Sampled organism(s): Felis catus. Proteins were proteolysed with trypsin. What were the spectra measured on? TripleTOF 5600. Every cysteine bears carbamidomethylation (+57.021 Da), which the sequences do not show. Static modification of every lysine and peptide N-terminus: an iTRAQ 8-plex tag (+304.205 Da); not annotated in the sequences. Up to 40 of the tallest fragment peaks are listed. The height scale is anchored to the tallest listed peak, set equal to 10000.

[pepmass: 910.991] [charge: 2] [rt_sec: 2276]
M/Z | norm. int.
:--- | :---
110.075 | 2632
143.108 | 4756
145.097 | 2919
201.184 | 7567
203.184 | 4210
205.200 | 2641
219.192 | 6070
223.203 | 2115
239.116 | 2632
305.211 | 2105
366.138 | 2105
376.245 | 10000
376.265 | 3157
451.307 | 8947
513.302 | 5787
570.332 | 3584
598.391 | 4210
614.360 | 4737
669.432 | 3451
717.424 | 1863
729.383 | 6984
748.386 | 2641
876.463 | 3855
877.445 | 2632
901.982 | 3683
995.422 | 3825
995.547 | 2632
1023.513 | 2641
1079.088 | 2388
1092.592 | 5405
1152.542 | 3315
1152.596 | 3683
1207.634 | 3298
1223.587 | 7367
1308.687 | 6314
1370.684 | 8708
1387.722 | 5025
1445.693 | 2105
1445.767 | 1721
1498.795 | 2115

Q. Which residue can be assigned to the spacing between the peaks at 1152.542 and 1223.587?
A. A difference of 71.045 is observed; it matches alanine (A), residue mass 71.037.

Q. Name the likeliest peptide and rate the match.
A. AHTDFFEAFK
Probability: 0.99

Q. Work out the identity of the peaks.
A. {"376.245": "b1", "1370.684": "b9", "1223.587": "b8", "729.383": "b4", "1308.687": "y8", "513.302": "b2", "1092.592": "y6", "614.360": "b3", "598.391": "y2", "876.463": "b5", "901.982": "p-H2O(2+)", "669.432": "y3", "1152.542": "b7", "1207.634": "y7", "1023.513": "b6", "239.116": "int HT", "305.211": "whole tag"}